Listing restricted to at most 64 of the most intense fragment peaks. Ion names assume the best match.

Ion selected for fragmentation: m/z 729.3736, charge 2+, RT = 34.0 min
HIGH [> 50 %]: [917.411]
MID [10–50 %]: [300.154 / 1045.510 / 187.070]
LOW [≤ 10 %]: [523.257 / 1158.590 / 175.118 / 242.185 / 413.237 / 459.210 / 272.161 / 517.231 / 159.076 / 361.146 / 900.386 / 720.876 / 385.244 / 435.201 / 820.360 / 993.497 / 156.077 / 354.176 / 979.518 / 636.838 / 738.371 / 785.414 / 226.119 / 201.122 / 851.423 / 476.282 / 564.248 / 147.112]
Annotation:
mz,ion
175.12,y1
435.20,y3
564.25,y4
820.36,y6
917.41,y7
459.21,y7(2+)
1045.51,y8
523.26,y8(2+)
1158.59,y9
187.07,b2
300.15,b3
413.24,b4
900.39,y7-17
159.08,a2
272.16,a3
385.24,a4
226.12,internal PQ
242.19,internal LK
354.18,internal PQQ
Shortlist:
* GELLKPQQEMER (confidence 99%)
Formula: C61H104N18O21S | Theoretical neutral mass: 1456.7344 Da | Share of listed intensity explained: 91% | Cleavages seen: 8 of 11 | Residues the ladder does not order: G1-E2, M10-E11

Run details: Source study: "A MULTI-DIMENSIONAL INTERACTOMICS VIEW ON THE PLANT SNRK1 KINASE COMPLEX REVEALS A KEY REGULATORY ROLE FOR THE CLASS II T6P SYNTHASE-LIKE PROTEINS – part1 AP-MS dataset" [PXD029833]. Source organism: Arabidopsis thaliana. Digest: trypsin.